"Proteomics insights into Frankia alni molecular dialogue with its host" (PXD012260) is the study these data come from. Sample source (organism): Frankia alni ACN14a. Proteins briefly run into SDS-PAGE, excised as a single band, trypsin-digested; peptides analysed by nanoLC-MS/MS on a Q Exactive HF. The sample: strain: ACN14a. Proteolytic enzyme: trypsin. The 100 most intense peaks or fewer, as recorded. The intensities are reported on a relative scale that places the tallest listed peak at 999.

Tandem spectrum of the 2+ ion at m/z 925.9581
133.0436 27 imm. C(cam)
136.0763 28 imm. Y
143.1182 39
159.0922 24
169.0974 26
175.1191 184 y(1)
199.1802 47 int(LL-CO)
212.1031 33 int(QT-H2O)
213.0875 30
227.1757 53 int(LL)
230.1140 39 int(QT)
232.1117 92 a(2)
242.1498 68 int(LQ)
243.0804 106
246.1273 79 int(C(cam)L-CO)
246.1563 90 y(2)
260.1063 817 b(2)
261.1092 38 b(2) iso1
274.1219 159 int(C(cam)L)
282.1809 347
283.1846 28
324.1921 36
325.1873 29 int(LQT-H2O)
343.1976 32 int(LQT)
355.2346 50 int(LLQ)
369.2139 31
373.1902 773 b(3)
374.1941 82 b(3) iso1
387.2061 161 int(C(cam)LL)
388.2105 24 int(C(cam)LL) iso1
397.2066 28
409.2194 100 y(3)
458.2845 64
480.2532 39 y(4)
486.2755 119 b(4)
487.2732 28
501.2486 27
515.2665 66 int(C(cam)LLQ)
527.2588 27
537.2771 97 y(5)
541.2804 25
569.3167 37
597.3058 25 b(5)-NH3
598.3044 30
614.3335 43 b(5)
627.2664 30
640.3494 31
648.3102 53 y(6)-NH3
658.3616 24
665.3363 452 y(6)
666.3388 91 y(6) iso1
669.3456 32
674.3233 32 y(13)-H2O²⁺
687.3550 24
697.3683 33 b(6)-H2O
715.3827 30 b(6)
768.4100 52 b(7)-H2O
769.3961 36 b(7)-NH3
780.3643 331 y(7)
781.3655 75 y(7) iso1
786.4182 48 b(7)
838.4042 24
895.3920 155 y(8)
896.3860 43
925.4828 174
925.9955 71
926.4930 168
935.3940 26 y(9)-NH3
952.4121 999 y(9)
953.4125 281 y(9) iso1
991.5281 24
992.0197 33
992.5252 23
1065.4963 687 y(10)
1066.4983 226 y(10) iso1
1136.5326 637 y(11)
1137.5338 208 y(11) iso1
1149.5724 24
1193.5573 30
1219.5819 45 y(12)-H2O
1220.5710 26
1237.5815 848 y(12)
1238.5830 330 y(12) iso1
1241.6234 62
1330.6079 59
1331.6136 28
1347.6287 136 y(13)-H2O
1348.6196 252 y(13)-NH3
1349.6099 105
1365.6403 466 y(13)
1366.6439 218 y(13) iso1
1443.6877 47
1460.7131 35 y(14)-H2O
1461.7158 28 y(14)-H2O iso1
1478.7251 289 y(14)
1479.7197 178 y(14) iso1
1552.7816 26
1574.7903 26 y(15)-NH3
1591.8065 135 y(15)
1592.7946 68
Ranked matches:
1. VC(cam)LLQTALGDDQGAYAR: high
Molecular formula: C78H127N23O27S; Theoretical neutral mass: 1849.8992 Da; Explained intensity: 84%; Backbone bonds with an ion: 15 of 16; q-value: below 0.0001; From protein: Peptidase E (FRAAL5155, Q0RFF0); Organism: Frankia alni; Observed mass: 1849.902 Da; Residues whose order the peaks leave open: V1-C2